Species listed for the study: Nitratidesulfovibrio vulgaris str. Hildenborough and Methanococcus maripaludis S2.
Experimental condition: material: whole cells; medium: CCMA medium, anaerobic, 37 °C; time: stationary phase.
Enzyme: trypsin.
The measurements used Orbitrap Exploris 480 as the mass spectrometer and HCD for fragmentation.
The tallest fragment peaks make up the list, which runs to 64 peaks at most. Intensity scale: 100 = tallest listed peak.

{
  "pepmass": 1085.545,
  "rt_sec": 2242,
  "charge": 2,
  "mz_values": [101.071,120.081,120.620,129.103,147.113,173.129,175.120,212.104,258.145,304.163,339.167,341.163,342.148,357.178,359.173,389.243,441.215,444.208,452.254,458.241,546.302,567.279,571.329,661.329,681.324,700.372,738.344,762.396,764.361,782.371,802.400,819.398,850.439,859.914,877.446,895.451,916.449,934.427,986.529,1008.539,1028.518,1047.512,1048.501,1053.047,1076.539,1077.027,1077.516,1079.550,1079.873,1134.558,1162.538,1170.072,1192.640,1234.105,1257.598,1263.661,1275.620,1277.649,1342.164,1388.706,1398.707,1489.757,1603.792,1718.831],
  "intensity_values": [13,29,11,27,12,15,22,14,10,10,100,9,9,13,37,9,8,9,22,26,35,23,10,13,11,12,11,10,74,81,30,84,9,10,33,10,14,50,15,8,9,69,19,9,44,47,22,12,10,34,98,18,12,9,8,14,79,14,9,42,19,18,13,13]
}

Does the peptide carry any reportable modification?
Yes, specifically cyclisation to pyroglutamate on the N-terminus.

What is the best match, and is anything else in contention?
(pyro)-QVQLDNTLLDLDGTDNKER
How sure: 0.99

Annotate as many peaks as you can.
Q immonium = 101.07, y1+ = 175.12, int KE = 258.15, y2+ = 304.16, b3+ = 339.17, int QLD = 357.18, int LDNT = 444.21, b4+ = 452.25, y4+ = 546.30, b5+ = 567.28, y5+ = 661.33, b6+ = 681.32, b7-H2O+ = 764.36, b7+ = 782.37, y14++ = 802.40, y7+ = 819.40, y15++ = 859.91, b8-H2O+ = 877.45, b8+ = 895.45, y8+ = 934.43, b9+ = 1008.54, y9+ = 1047.51, p-H2O++ = 1076.54, p-NH3++ = 1077.03, y10+ = 1162.54, y11+ = 1275.62, y12+ = 1388.71, y13+ = 1489.76, y14+ = 1603.79, y15+ = 1718.83

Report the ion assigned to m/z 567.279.
m/z 567.279 corresponds to b5+, i.e. the first 5 residues (QVQLD), charge 1+.

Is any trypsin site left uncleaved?
The sequence shows 1: after K17.